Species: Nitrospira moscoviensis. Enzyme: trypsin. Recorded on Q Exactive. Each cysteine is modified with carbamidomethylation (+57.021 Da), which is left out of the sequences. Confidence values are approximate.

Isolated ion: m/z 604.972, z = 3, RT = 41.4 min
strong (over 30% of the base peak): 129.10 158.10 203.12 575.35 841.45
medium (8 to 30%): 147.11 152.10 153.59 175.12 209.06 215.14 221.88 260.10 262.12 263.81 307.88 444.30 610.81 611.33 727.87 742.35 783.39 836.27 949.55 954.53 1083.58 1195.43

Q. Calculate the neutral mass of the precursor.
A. 1811.894 Da, which is the difference m/z − 1.00728 multiplied by 3.

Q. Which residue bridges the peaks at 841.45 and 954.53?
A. The residue mass of leucine or isoleucine (L/I) is 113.08, which matches the gap of 113.08.

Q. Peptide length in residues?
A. Peptide length = 15 residues.

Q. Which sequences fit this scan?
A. MVQAYHEIHETVLSR (99%)

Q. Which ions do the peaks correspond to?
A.
175.12,y1
203.12,a2
575.35,y5
610.81,y10++
727.87,y12++
783.39,y13-NH3++
841.45,y7
954.53,y8
1083.58,y9

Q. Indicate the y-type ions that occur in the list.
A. y1, y5, y7, y8, y9, y10 and y12.

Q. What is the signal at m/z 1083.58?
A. The signal at m/z 1083.58 is annotated y9: the last 9 residues (EIHETVLSR), charge 1+.